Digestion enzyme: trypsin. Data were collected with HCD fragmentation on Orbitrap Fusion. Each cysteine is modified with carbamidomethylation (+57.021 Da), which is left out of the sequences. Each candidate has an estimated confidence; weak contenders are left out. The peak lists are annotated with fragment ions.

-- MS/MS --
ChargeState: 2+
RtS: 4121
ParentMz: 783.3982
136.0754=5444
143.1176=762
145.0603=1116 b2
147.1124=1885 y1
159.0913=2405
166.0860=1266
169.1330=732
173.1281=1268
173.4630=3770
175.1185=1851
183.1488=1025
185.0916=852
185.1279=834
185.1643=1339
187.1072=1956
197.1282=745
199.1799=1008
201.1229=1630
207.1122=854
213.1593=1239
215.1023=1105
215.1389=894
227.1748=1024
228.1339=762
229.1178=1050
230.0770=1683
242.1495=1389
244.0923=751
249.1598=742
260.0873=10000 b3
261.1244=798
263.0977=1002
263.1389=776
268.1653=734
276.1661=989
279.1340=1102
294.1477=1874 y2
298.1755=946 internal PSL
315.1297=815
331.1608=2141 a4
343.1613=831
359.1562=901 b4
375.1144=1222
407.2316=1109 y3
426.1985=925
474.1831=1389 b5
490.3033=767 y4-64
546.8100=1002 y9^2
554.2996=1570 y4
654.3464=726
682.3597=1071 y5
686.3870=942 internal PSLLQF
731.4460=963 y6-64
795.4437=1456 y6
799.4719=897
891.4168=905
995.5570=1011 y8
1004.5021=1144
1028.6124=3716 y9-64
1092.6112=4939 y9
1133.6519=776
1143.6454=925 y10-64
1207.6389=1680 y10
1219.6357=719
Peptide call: SGDVDPSLLQFIM[Oxidation]K [almost certain]
Modifications: oxidation on M13
Chemical formula: C69H112N16O23S
Monoisotopic mass: 1564.7807 Da
Mass error: +0.7 ppm
Explained intensity: 44%
Bonds covered: 11 of 13
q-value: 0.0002
Neutral mass: 1564.782 Da